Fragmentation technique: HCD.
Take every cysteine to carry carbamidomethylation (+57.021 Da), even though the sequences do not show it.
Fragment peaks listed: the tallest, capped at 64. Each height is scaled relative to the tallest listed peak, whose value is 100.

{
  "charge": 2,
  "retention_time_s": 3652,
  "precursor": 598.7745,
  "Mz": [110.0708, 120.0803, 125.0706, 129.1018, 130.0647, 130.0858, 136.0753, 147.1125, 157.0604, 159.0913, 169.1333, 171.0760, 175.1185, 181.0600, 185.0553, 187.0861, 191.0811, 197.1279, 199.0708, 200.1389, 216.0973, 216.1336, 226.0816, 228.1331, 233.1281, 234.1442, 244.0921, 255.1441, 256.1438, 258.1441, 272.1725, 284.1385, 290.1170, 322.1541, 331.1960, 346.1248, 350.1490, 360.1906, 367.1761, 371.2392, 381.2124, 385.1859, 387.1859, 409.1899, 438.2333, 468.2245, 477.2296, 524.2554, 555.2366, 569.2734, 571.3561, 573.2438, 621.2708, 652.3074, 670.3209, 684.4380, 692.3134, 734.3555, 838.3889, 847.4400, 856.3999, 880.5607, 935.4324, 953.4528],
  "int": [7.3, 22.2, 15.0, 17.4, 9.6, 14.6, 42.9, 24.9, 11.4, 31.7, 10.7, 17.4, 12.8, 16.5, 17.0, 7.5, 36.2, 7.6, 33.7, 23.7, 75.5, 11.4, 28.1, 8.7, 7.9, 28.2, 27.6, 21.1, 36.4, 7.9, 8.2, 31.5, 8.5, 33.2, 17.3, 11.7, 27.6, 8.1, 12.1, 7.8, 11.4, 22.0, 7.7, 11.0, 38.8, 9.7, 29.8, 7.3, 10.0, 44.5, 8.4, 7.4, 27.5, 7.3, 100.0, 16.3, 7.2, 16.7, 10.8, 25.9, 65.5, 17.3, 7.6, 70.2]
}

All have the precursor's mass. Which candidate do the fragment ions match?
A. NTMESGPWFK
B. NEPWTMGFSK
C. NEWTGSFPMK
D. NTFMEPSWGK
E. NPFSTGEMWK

Candidate B, NEPWTMGFSK.

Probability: 0.99
Labelled peaks: 120.08: F immonium | 129.10: y1-H2O | 130.09: y1-NH3 | 147.11: y1 | 159.09: W immonium | 216.10: a2 | 216.13: y2-H2O | 226.08: b2-H2O | 234.14: y2 | 244.09: b2 | 256.14: int PW-CO | 284.14: int PW | 290.12: int TMG | 367.18: int PWT-H2O | 381.21: y3 | 385.19: int PWT | 438.23: y4 | 468.22: y8-H2O++ | 477.23: y8++ | 569.27: y5 | 573.24: int PWTMG | 652.31: y6-H2O | 670.32: y6 | 838.39: y7-H2O | 856.40: y7 | 953.45: y8